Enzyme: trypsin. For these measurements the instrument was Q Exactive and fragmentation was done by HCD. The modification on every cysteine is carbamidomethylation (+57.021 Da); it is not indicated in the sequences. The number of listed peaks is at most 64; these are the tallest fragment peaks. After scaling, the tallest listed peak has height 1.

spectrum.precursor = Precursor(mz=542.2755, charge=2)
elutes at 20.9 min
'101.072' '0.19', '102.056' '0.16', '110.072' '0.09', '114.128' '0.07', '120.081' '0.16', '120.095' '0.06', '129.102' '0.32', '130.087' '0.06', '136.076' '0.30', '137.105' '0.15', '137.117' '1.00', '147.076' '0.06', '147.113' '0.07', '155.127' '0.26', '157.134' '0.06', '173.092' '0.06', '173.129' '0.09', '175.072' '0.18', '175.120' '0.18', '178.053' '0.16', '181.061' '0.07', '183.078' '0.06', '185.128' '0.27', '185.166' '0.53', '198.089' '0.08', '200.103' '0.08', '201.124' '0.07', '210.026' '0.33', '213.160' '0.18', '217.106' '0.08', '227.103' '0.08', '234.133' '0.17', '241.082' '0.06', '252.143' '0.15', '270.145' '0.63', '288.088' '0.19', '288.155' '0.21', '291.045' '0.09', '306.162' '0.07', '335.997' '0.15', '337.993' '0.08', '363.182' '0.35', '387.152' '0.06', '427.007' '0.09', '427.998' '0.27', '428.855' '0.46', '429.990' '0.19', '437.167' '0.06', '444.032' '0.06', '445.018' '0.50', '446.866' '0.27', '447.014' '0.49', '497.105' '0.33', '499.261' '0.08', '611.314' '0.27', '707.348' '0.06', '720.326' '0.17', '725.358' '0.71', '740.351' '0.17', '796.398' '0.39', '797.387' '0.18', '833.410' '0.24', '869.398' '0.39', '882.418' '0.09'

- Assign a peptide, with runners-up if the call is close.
  SSIAPEEQSK(+8.01) (very high, 99%)

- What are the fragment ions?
  101.07	imm. Q
102.06	imm. E
137.12	y1-H2O
147.08	a2
155.13	y1
175.07	b2
270.15	b3-H2O
288.16	b3
363.18	y6(2+)
387.15	internal EEQ
499.26	y4
707.35	y6-H2O
725.36	y6
796.40	y7

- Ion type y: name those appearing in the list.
  y1, y4, y6 and y7.

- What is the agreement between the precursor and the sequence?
  Against the calculated m/z of 542.2740, the error is +2.7 ppm.

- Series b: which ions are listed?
  b2 and b3.

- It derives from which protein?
  Protein lin-28 homolog B (LIN28B, Q6ZN17, Homo sapiens), residues 230 to 239.